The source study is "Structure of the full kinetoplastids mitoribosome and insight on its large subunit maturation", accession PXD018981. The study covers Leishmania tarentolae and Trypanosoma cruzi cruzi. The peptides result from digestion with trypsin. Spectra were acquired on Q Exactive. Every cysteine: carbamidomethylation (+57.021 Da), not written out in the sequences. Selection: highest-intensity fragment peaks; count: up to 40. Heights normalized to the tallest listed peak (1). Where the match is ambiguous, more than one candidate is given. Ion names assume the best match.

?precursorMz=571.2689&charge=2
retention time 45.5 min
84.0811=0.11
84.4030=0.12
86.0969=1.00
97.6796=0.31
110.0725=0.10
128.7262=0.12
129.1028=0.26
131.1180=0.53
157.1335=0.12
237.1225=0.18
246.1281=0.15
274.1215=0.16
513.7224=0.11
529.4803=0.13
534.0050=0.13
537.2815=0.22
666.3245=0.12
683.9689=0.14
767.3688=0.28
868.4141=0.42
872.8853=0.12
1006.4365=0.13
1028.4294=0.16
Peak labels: 537.2815 -> y4; 666.3245 -> y5; 767.3688 -> y6; 868.4141 -> y7; 1028.4294 -> y8; 274.1215 -> b2; 246.1281 -> a2; 86.0969 -> imm L/I
Proposed peptides: {"LCTTEAQYR": "99%"}
PTMs: only the fixed ones
Monoisotopic mass: 1140.5234 Da
Bond coverage: 5 of 8
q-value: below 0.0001
Species: Leishmania tarentolae